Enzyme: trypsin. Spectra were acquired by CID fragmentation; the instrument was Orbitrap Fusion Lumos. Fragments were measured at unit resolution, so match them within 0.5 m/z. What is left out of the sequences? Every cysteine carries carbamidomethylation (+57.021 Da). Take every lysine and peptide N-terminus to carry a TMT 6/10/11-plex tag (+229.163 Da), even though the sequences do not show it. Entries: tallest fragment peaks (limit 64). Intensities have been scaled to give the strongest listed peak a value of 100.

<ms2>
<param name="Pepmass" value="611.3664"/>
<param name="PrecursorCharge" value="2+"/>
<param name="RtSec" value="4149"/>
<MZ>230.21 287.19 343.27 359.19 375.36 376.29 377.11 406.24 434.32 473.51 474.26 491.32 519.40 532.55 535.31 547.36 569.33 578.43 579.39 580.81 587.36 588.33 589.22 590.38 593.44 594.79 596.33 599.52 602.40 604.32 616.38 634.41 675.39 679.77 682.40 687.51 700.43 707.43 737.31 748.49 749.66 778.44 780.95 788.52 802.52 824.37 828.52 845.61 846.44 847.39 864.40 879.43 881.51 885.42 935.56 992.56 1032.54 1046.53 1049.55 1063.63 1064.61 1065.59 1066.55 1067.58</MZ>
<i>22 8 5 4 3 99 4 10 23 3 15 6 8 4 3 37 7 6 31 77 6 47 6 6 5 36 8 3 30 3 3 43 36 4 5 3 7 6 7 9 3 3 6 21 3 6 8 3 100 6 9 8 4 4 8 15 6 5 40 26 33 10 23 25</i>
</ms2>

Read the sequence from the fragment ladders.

Taking the precursor at m/z 611.3664 with its charge of 2+, we get a neutral mass of 1220.718 Da.

Here is the y series, read from the C-terminus and starting from water plus a proton (19.018):
y1 376.29: +357.27 = K(+229.16)
y2 491.32: +115.03 = D
y3 588.33: +97.01 = P
y4 675.39: +87.06 = S
y5 788.52: +113.13 = L/I
y6 935.56: +147.04 = F
From the end of the y ladder to the whole peptide (MH+): 286.17 = G with the terminal +229.16

b series, N-terminal end first, starting from the mass of a proton (1.007):
b1 287.19: +286.18 = G with the terminal +229.16
b2 434.32: +147.13 = F
b3 547.36: +113.04 = L/I
b4 634.41: +87.05 = S
b6 846.44: +212.03 = a mass that would fit D + P, or L/I + V
From the final b ion to the whole peptide (MH+ minus water): 357.27 = K(+229.16)

Record: peptide GFLSPDK, matched; mass 1220.717 Da, calculated. Caveat: nothing in these steps tells L from I.

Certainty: high, 99%
Annotation: 846.44 = b6, 376.29 = y1, 588.33 = y3, 634.41 = b4, 547.36 = b3, 675.39 = y4, 602.40 = precursor-H2O^2+, 434.32 = b2, 788.52 = y5, 474.26 = y2-NH3, 406.24 = a2, 519.40 = a3, 935.56 = y6, 287.19 = b1, 828.52 = b6-H2O, 847.39 = b6 M+1, 491.32 = y2, 589.22 = y3 M+1, 359.19 = y1-NH3, 377.11 = y1 M+1, 616.38 = b4-H2O